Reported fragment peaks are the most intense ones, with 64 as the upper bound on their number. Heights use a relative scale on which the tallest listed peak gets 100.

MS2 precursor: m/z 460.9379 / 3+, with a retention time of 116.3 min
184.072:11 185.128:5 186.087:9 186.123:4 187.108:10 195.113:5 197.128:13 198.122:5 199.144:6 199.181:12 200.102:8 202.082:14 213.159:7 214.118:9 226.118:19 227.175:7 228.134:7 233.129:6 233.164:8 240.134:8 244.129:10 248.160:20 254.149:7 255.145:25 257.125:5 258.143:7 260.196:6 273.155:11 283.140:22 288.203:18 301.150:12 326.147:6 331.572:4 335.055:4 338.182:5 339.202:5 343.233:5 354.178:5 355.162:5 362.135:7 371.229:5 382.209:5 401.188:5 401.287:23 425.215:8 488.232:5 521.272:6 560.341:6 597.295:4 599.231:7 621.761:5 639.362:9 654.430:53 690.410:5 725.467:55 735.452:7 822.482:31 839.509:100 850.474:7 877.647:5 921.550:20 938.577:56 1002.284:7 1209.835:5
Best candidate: AAGGSVVNAGT[Dehydrated]IILR
Probability correct: 0.85
Lower-ranked matches: nothing close
Chemical formula: C60H105N19O18
Error: +2.4 ppm
Protein's organism: Chlorobaculum tepidum
Stretches of unproven order: A1-G3, S5-V6, G10-I12, L14-R15
Fragment ions: 288.203 = y2+; 401.287 = y3+; 654.430 = y6+; 725.467 = y7+; 839.509 = y8+; 938.577 = y9+; 200.102 = b3+; 257.125 = b4+; 822.482 = y8-NH3+; 921.550 = y9-NH3+; 326.147 = b5-H2O+; 425.215 = b6-H2O+; 184.072 = int(GGS-H2O); 186.087 = int(NA); 186.123 = int(VN-CO); 187.108 = int(SV); 197.128 = int(T[Dehydrated]I); 199.144 = int(VV); 199.181 = int(II-CO); 202.082 = int(GGS); 214.118 = int(VN); 226.118 = int(GSV-H2O); 227.175 = int(II); 244.129 = int(GSV); 254.149 = int(GT[Dehydrated]I); 301.150 = int(GGSV)

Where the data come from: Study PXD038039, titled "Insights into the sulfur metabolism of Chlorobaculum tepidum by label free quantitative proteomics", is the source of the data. The sample was obtained from Chlorobaculum tepidum TLS. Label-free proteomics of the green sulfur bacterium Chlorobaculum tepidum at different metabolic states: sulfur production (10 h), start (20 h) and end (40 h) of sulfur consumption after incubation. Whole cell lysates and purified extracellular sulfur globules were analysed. Sample conditions: material: whole cell lysate; time: 40 hours post incubation. Cleavage enzyme: trypsin. For these spectra the fragmentation method was HCD.